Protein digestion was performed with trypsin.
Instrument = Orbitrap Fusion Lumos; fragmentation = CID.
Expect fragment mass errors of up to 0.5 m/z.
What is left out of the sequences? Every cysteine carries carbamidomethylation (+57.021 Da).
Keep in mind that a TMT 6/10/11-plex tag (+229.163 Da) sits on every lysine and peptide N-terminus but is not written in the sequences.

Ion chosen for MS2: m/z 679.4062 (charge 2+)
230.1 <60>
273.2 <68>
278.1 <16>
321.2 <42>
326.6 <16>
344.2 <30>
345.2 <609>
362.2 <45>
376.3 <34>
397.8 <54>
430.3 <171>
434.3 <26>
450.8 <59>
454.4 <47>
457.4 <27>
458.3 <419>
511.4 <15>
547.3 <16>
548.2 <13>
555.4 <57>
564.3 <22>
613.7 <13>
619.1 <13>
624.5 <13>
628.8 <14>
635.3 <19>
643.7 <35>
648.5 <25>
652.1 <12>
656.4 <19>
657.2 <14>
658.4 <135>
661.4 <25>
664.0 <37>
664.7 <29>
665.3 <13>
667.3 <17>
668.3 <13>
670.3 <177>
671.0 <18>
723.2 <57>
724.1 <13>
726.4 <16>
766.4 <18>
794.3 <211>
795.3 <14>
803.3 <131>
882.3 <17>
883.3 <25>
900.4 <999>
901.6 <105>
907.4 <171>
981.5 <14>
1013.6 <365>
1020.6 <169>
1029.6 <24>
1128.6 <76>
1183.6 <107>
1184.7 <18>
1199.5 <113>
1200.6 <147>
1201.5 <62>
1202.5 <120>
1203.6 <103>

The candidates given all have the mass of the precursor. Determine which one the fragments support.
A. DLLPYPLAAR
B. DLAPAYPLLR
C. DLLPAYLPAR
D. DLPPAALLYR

Best fit: D

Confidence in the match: 99%
Matched peaks: 321.2 -> y2-NH3; 345.2 -> b1; 430.3 -> a2; 434.3 -> y3-NH3; 450.8 -> y8²⁺; 458.3 -> b2; 555.4 -> b3; 564.3 -> y4; 670.3 -> p-H2O²⁺; 723.2 -> b5; 724.1 -> b5+i; 794.3 -> b6; 795.3 -> b6+i; 803.3 -> y7; 900.4 -> y8; 901.6 -> y8+i; 907.4 -> b7; 1013.6 -> y9; 1020.6 -> b8; 1183.6 -> b9; 1184.7 -> b9+i